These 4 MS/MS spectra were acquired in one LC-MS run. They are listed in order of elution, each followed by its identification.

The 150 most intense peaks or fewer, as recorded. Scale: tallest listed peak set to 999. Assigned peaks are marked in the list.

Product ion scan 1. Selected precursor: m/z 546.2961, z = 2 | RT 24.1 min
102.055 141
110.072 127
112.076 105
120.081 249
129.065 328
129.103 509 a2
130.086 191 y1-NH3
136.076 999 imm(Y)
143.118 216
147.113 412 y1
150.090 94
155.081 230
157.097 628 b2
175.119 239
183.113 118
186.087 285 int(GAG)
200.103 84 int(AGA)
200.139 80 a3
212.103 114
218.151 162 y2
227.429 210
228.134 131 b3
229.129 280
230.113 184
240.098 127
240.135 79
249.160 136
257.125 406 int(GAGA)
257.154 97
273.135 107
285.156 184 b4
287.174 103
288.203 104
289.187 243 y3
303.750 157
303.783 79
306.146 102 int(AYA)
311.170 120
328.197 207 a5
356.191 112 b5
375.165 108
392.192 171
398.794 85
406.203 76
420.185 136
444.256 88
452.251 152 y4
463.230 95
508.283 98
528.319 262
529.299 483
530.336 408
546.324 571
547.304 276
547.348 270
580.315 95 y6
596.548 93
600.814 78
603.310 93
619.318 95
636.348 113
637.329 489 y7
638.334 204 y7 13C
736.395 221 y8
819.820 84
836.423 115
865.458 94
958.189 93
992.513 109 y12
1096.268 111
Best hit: VGAGAVGGAYAAK [99%]
Modified residues: none | Theoretical neutral mass: 1090.5771 Da | Observed mass: 1090.578 Da

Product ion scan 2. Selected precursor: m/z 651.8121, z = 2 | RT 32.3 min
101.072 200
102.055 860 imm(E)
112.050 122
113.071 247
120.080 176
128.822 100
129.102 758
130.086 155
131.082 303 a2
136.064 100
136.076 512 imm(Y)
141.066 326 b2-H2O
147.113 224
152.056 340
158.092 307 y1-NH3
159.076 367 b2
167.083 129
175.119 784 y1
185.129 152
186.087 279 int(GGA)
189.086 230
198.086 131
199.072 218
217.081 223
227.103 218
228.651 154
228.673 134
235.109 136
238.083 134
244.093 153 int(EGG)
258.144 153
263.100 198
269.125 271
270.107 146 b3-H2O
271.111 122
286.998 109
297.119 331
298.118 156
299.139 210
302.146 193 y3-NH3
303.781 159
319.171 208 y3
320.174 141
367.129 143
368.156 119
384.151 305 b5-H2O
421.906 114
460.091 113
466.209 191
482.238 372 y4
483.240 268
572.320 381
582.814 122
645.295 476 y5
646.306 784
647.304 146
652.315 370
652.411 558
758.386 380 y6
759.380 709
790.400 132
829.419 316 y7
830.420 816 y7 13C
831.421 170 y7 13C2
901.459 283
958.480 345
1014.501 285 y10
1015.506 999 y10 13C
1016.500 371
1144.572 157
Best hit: ASEGGAALYYGSR at M+1 [99%]
Modified residues: none | Theoretical neutral mass: 1300.6048 Da | Observed mass: 1301.610 Da (M+1 peak)

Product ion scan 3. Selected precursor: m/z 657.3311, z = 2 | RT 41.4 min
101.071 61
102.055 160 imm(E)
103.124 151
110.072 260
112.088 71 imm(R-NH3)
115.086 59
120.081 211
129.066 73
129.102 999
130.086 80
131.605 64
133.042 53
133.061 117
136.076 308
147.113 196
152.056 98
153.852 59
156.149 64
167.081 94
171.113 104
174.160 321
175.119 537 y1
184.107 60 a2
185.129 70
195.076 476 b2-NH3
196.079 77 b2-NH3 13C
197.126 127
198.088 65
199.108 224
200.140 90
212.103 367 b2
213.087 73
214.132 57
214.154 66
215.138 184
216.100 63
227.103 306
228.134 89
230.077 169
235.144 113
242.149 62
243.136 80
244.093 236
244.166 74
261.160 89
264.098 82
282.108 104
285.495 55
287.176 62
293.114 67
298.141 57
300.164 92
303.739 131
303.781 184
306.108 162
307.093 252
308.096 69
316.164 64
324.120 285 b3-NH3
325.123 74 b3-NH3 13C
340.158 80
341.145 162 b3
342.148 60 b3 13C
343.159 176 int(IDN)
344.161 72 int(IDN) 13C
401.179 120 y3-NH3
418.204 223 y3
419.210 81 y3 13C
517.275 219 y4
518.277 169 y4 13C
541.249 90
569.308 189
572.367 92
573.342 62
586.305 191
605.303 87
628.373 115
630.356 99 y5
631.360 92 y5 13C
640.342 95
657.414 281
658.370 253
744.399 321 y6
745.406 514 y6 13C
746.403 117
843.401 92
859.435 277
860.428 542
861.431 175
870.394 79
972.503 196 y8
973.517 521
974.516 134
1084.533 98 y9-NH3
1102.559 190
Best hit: NPEIDNLVNER at M+1 [99%]
Modified residues: none | Theoretical neutral mass: 1311.6419 Da | Observed mass: 1312.648 Da (M+1 peak)

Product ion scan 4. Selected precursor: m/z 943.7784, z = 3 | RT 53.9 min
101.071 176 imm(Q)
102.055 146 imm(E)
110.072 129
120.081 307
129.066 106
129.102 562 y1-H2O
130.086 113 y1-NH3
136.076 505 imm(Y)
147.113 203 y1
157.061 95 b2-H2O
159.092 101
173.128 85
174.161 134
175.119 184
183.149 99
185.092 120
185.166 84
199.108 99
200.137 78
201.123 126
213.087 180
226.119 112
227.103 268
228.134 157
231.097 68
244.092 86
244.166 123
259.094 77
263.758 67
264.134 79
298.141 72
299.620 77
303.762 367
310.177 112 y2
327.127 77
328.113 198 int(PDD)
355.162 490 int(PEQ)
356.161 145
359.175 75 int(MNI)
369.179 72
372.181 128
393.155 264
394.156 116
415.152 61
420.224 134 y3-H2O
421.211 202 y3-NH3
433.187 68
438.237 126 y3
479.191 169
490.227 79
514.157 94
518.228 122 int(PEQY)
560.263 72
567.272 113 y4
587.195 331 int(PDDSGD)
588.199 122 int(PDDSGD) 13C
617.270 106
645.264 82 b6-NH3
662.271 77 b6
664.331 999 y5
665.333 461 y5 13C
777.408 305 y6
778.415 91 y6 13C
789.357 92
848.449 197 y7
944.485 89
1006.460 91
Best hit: SSEMNILLPDDSGDYTELALPEQYK at M+1 [90%]
Modified residues: none | Theoretical neutral mass: 2827.3110 Da | Observed mass: 2828.313 Da (M+1 peak)

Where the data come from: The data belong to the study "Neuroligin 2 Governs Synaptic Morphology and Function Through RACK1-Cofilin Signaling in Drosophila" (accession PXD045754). Source species: Drosophila melanogaster. The study asks how Drosophila Neuroligin 2 (DNlg2) controls F-actin assembly at the neuromuscular junction. Mass spectrometry was used to find DNlg2-interacting proteins. One experiment used GFP-Trap pull-down of EGFP-tagged DNlg2 against a GFP-only control. The other used GST pull-downs of the extracellular and intracellular DNlg2 fragments incubated with adult fly head lysate. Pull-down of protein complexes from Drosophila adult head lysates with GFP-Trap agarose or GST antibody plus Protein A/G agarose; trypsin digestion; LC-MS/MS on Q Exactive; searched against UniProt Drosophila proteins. Sample details: extract: affinity pull-down. Digestion enzyme: trypsin. The spectra come from Q Exactive, and fragmentation was by HCD.